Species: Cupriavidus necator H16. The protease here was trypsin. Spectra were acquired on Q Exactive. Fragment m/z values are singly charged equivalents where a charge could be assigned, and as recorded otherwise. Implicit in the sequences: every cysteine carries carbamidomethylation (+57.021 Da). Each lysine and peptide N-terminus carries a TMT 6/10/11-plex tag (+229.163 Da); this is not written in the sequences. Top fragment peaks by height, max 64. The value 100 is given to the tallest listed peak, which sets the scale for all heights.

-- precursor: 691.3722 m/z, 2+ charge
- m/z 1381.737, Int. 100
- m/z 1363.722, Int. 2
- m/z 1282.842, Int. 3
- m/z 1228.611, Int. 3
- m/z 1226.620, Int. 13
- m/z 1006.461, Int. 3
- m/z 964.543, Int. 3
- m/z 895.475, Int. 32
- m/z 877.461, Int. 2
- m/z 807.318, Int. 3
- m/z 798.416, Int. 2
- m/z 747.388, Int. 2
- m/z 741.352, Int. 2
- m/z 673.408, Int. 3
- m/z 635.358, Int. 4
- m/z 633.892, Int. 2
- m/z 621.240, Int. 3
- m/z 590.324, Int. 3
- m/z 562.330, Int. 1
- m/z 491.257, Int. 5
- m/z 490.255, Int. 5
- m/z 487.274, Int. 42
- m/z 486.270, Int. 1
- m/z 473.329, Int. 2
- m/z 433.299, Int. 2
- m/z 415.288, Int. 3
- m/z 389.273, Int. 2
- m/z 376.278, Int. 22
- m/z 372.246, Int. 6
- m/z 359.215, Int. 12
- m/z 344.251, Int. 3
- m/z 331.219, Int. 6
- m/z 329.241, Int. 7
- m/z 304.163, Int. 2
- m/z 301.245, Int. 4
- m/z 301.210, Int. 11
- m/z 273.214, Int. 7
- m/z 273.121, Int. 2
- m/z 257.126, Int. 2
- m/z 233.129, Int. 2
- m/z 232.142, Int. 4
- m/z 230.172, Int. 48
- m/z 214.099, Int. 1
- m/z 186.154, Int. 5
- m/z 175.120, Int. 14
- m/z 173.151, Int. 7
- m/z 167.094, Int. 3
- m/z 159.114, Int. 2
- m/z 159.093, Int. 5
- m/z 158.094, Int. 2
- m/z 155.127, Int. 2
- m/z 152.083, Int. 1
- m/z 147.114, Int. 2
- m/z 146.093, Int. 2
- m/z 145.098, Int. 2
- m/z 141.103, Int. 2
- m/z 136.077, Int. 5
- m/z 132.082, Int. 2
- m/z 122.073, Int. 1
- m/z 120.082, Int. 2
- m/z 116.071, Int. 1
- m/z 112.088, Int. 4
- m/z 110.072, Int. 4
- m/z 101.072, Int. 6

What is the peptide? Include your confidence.
AADPYGSDK
Posterior probability: 0.99

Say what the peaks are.
136.077: Y immonium, 230.172: cleaved tag, 273.214: a(1)+, 301.210: b(1)+, 344.251: a(2)+, 372.246: b(2)+, 376.278: y(1)+, 487.274: b(3)+, 635.358: y(4)+, 747.388: b(5)+, 798.416: y(5)+, 877.461: y(6)-H2O+, 895.475: y(6)+, 1006.461: b(8)+, 1381.737: precursor+

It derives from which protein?
Serine/threonine-protein phosphatase (H16_A2682, Q0K8B0), residues 241 to 249.

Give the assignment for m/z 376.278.
The peak at m/z 376.278 comes from y(1)+, that is, the last residue (K), charge 1+.

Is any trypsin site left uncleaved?
None present.

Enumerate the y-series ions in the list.
y1, y4, y5 and y6.